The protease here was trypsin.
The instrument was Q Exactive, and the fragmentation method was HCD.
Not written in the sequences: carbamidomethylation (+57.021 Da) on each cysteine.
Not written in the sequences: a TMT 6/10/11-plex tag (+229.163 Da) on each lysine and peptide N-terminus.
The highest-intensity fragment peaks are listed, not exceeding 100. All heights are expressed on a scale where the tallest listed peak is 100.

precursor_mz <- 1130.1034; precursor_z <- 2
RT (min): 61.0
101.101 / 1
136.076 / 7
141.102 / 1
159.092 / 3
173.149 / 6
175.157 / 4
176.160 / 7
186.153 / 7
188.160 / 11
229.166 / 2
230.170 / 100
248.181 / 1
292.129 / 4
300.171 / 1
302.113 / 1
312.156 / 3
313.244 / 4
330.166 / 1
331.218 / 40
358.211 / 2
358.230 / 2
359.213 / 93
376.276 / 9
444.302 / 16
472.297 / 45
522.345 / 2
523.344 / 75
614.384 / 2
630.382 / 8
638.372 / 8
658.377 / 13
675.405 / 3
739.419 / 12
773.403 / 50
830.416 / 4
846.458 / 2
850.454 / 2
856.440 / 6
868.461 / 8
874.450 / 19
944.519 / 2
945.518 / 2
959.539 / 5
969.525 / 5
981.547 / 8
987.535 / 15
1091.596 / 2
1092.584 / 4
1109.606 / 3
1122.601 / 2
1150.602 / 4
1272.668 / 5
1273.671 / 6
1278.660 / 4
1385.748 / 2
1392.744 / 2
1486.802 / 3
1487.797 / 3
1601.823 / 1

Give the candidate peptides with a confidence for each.
ELWDTLYQLETDKF
Estimated confidence: 99%

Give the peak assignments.
136.076 = imm Y; 159.092 = imm W; 230.170 = tag ion; 292.129 = YQ internal; 300.171 = LW internal; 302.113 = WD internal; 312.156 = DTL-18 internal; 330.166 = DTL internal; 331.218 = a1; 359.213 = b1; 444.302 = a2; 472.297 = b2; 523.344 = y2; 630.382 = a3; 638.372 = y3; 658.377 = b3; 739.419 = y4; 773.403 = b4; 846.458 = a5; 850.454 = y5-18; 856.440 = b5-18; 868.461 = y5; 874.450 = b5; 959.539 = a6; 969.525 = b6-18; 981.547 = y6; 987.535 = b6; 1091.596 = y7-18; 1092.584 = y7-17; 1109.606 = y7; 1122.601 = a7; 1150.602 = b7; 1272.668 = y8; 1273.671 = y8 13C; 1278.660 = b8; 1385.748 = y9; 1486.802 = y10; 1487.797 = y10 13C; 1601.823 = y11

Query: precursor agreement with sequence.
Theoretical m/z = 1130.1011, thus error = +2.0 ppm.

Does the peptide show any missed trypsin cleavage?
Yes, 1; the enzyme did not cut after K13.

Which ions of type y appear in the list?
y2, y3, y4, y5, y6, y7, y8, y9, y10 and y11.

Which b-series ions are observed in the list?
b1, b2, b3, b4, b5, b6, b7 and b8.